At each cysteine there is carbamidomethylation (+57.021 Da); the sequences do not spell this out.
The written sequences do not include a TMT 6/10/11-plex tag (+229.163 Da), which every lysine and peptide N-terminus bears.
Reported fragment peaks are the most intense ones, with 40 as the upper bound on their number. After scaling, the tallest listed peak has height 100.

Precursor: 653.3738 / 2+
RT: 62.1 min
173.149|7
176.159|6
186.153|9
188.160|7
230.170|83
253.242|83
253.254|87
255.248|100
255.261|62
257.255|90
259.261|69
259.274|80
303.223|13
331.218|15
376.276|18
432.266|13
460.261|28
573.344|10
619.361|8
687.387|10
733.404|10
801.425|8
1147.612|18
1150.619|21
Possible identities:
- TELNNEK (0.99)
Matched intensity: 25%
Cleavages seen: 6 of 6
Species: Mytilus galloprovincialis
Matched peaks:
y1	376.276
y3	619.361
y4	733.404
b1	331.218
b2	460.261
b3	573.344
b4	687.387
b5	801.425
a1	303.223
a2	432.266
intact tag	230.170

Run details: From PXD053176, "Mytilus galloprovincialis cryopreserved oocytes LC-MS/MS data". The sample was sourced from Mytilus galloprovincialis. Sample details: material: oocytes; multiplexed conditions: seawater control, DMSO 1.5 M, ethylene glycol 1.5 M, each cryoprotectant with flash freezing or monitored slow freezing; fraction: 3. The protease here was trypsin. Spectra from LTQ Orbitrap Elite.